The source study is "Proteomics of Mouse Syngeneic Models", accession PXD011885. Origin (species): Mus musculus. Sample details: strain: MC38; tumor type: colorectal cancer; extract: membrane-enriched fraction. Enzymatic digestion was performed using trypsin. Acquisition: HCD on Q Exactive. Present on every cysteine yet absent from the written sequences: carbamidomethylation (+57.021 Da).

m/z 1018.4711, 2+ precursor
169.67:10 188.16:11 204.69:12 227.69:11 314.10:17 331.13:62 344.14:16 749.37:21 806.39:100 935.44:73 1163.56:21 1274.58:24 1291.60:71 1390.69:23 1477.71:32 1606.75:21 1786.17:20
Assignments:
749.37 y5
806.39 y6
935.44 y7
1163.56 y9
1291.60 y10
1390.69 y11
1477.71 y12
1606.75 y13
331.13 b3
1274.58 y10-NH3
314.10 b3-NH3
Candidate peptides:
1. SQDVESVQEVEGPYWQR	0.99
Modifications: none
Calculated monoisotopic mass: 2034.9283 Da
Source protein: HEAT repeat-containing protein 1 (Heatr1, G3X9B1)
Location: 1190-1206
Measured neutral mass: 2034.928 Da